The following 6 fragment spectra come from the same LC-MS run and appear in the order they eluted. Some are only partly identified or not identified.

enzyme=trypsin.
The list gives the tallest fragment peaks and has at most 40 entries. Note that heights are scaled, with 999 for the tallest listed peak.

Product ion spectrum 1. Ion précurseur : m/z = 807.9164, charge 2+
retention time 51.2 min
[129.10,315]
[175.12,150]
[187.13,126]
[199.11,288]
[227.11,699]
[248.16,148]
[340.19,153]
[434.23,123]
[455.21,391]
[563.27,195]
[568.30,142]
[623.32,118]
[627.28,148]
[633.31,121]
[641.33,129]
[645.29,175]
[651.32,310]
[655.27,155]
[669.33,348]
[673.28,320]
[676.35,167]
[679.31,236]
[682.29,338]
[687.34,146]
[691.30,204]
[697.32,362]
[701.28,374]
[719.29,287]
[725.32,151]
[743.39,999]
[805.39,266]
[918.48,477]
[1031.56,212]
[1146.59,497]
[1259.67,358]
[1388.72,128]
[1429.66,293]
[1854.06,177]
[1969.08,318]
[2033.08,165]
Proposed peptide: GAPEIDIIEIEADTK with an M+1 precursor
Probability correct: 0.99
Modified residues: none | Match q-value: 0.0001 | Residues the ladder does not order: G1-A2, A12-D13, T14-K15
Peak annotations: y2 = 248.16, int. PEI = 340.19, y4 = 434.23, int. PEID = 455.21, y5 = 563.27, int. PEIDI = 568.30, y6 = 676.35, y13²⁺ = 743.39, y7 = 805.39, y8 = 918.48, y9 = 1031.56, y10 = 1146.59, y11 = 1259.67, y12 = 1388.72

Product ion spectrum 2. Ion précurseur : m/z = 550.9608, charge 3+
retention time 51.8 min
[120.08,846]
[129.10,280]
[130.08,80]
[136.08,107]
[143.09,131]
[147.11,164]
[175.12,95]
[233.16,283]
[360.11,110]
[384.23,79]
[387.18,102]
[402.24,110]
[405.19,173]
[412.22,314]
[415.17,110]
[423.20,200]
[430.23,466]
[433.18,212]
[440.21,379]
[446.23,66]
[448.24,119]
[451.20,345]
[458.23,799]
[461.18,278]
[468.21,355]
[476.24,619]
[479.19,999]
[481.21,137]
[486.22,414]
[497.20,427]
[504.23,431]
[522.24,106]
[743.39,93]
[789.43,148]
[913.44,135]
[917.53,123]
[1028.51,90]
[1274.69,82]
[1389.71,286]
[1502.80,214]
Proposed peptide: FLDDELKEDLATLK with an M+1 precursor
Probability correct: 0.90
Modified residues: none | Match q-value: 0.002 | Residues the ladder does not order: D4-L6, E8-L13
Peak annotations: F immonium = 120.08, y1-H2O = 129.10, y1 = 147.11, y7 = 789.43, y8 = 917.53, y11 = 1274.69, y12 = 1389.71, y13 = 1502.80

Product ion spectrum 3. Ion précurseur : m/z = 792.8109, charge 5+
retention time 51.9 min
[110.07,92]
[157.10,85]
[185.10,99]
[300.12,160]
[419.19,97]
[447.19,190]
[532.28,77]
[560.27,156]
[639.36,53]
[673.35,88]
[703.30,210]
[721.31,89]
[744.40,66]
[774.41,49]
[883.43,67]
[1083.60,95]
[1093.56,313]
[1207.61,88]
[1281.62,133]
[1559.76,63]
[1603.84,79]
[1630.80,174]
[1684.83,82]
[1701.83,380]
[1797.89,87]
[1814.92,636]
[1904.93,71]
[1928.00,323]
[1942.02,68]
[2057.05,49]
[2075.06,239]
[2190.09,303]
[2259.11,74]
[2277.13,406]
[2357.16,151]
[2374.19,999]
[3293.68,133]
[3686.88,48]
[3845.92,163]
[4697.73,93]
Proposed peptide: LSALSGHPVIWVATHDSIGLGEDGPTHQPIETLAHFR with an M+1 precursor
Probability correct: 0.60
Peak annotations: H immonium = 110.07, y18³⁺ = 673.35, y9 = 1083.60, y14 = 1603.84, y15-NH3 = 1701.83, y17 = 1904.93, b19 = 1942.02, y19-H2O = 2057.05, y19 = 2075.06, y30 = 3293.68, y36 = 3845.92

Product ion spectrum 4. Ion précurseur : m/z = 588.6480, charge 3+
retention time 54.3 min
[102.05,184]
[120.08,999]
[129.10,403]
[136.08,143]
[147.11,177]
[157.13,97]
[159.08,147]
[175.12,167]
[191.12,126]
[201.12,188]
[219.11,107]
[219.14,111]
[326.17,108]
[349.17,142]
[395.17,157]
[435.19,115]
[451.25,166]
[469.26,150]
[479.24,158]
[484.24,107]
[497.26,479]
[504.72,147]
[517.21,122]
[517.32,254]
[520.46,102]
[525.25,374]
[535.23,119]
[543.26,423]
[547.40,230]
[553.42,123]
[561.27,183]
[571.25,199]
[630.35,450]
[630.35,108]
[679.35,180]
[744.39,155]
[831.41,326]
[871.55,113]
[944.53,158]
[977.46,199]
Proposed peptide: ASEFAISLLSNPEVASK with an M+1 precursor
Probability correct: 0.85
Modified residues: none | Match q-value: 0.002 | Residues the ladder does not order: A1-F4, A5-L9, P12-S16
Peak annotations: E immonium = 102.05, F immonium = 120.08, y1 = 147.11, int. PEV = 326.17, b4 = 435.19, int. PEVAS = 484.24, y6 = 630.35, y7 = 744.39, y8 = 831.41

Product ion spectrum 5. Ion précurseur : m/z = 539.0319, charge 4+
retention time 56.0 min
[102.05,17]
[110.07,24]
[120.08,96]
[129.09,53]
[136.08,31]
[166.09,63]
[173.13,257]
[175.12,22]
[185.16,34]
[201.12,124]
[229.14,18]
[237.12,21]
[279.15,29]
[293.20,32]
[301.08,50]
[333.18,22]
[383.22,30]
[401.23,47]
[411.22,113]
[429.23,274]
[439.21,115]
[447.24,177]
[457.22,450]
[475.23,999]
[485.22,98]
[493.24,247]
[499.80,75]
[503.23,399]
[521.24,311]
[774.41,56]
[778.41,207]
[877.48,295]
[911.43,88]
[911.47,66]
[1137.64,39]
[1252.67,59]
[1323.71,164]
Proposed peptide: DGTSLQQVADLIHGLRDEGK with an M+1 precursor
Probability correct: 0.90
Modified residues: none | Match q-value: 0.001 | Residues the ladder does not order: D1-V8, G14-D17, E18-K20
Peak annotations: H immonium = 110.07, y3 = 333.18, y8-H2O²⁺ = 447.24, y7 = 774.41, y8 = 911.47, y10 = 1137.64, y11 = 1252.67, y12 = 1323.71

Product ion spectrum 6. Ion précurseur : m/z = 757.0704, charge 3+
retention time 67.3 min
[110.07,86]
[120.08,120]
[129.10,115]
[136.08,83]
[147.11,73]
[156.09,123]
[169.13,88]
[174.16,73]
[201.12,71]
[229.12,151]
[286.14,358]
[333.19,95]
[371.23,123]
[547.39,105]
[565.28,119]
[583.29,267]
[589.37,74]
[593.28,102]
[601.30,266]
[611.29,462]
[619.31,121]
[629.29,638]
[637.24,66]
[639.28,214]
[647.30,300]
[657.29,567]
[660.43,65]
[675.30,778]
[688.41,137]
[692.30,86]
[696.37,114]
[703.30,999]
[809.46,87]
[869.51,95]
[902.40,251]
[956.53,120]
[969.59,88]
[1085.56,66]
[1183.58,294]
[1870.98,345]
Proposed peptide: LDGLPIINLHPALPGAFDGTTH
Probability correct: 0.75
Peak annotations: H immonium = 110.07, F immonium = 120.08, a2 = 201.12, b2 = 229.12, b3 = 286.14, y12-H2O²⁺ = 583.29, int. PIINLH = 688.41, y9 = 902.40, b19²⁺ = 956.53, y12 = 1183.58, y18 = 1870.98